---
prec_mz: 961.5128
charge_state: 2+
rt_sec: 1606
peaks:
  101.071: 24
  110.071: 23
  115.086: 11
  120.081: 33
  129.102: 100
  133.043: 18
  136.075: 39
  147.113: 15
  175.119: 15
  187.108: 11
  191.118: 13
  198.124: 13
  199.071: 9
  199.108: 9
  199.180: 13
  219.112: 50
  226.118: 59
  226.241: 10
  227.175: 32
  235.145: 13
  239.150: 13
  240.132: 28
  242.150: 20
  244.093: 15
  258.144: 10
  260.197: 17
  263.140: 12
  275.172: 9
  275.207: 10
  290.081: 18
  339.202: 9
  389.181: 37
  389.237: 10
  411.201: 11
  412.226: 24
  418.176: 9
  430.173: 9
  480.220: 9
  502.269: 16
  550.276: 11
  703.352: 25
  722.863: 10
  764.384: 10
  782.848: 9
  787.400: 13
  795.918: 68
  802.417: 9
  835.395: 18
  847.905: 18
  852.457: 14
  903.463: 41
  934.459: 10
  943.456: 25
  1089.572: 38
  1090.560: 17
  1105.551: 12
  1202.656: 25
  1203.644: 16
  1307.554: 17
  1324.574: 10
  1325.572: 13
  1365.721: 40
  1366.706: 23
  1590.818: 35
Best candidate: FALPQYLK[Carboxymethyl]TVYQHQK, 75%; alternatively anything else, 25%
Fragment annotation:
101.071 immonium Q
110.071 immonium H
120.081 immonium F
129.102 y1-H2O
136.075 immonium Y
147.113 y1
191.118 a2
219.112 b2
258.144 y2-NH3
275.172 y2
339.202 internal LPQ
389.181 internal PQY
412.226 y3
502.269 internal LPQY
703.352 y5
787.400 y12-NH3^2
795.918 y12^2
802.417 y6
852.457 y13^2
903.463 y7
1089.572 y8
1202.656 y9
1365.721 y10
1590.818 y12

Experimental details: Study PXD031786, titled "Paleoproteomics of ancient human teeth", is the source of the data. Sample source (organism): Homo sapiens. Proteins briefly migrated on SDS-PAGE, excised as a single band, cysteines alkylated, trypsin digested; label-free shotgun LC-MS/MS on an Orbitrap Exploris 480. Experimental condition: material: ancient tooth. Enzyme: trypsin. Mass spectrometer: Orbitrap Exploris 480.